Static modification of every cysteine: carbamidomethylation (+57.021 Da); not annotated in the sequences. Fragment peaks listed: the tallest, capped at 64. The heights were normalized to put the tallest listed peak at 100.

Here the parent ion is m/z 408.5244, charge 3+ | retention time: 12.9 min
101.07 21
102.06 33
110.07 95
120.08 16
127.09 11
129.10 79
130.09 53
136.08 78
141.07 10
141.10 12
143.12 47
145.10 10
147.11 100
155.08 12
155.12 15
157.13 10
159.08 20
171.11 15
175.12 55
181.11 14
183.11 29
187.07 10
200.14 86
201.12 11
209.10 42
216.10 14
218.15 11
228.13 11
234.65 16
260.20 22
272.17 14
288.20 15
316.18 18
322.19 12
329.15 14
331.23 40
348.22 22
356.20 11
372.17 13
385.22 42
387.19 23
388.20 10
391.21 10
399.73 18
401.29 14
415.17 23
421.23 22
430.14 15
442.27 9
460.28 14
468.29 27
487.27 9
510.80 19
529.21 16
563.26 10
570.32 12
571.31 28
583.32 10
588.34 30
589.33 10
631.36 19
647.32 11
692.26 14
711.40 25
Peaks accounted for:
147.11 y1
260.20 y2
331.23 y3
468.29 y4
234.65 y4^2+
631.36 y5
316.18 y5^2+
129.10 y1-H2O
130.09 y1-NH3
421.23 y7-H2O^2+
141.07 b2-CH4SO
430.14 b4-CH4SO
529.21 b5-CH4SO
387.19 precursor-CH4SO^3+
322.19 int. HAL
372.17 int. YHA
102.06 imm(E)
110.07 imm(H)
136.08 imm(Y)
Rank 1: M[+15.9949]GCEVYHALK
Certainty: 0.99
Competing matches: none in contention
Modified residues: oxidation on M1 | Theoretical neutral mass: 1222.5475 Da | Residues the ladder does not order: M1-V5

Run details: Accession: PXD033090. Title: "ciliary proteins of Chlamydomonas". This one is from Chlamydomonas reinhardtii. The sample: strain: 21gr (CC-1690, mt+); genotype: wild type; material: cilia. The protease used was trypsin. For these measurements the instrument was Q Exactive HF and fragmentation was done by HCD.